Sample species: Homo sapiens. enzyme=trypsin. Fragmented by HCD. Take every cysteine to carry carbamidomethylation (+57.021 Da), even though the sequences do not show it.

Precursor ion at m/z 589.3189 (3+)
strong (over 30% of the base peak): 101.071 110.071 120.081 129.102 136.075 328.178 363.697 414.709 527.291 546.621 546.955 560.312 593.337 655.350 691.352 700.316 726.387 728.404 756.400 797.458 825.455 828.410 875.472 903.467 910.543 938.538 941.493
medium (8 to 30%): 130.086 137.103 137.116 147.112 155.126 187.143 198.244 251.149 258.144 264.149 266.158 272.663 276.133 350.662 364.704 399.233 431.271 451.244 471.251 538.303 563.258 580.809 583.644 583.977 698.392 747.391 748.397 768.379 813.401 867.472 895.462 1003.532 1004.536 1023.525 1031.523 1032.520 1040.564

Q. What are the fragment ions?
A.
Q immonium 101.071
H immonium 110.071
y1-H2O 129.102
y1-NH3 130.086
y1 147.112
int. LH 251.149
b4 2+ 264.149
b5 2+ 328.178
b6 2+ 363.697
b3 399.233
y6 2+ 414.709
y3 431.271
y7 2+ 471.251
b4 527.291
b9 2+ 538.303
y4 560.312
prec-NH3 3+ 583.644
b5 655.350
y5 691.352
a6 698.392
b6 726.387
a7 797.458
b7 825.455
y6 828.410
a8 910.543
b8 938.538
y7 941.493
y8 1040.564

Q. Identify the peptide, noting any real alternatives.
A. RELQQAVLHMEQRK
Estimated probability: 99%
Alternative assignments: none close

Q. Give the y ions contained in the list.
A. y1, y3, y4, y5, y6, y7 and y8.